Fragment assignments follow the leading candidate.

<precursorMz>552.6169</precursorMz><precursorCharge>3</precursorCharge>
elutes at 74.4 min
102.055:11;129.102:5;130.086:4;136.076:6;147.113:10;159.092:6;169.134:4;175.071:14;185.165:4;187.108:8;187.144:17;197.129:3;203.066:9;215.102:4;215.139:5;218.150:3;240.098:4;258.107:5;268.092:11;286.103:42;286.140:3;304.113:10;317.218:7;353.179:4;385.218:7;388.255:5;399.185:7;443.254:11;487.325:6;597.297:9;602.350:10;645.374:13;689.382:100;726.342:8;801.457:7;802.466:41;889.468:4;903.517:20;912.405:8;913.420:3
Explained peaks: [(102.055, "imm(E)"), (129.102, "y1-H2O"), (130.086, "y1-NH3"), (147.113, "y1"), (159.092, "imm(W)"), (218.150, "y2"), (385.218, "b3"), (597.297, "b5"), (645.374, "y5"), (726.342, "b6"), (801.457, "y7"), (912.405, "b8")]
Sequence: RVEPDEEGVWQLAK
Assignment confidence: confident, 99%
PTMs: none
Share of listed intensity explained: 20%
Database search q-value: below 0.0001
Residues the ladder does not order: R1-E3, P4-D5, W10-L12
Probable second peptide in the scan: DSTISDVAGLK [z=2] - b2 203.066, b3 304.113, y3 317.218, y4 388.255, y5 487.325, y6 602.350, y7 689.382, y8 802.466, y9 903.517

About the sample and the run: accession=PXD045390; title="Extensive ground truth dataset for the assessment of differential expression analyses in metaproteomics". Digestion of the proteins employed trypsin. Acquired on Orbitrap Exploris 480 with HCD.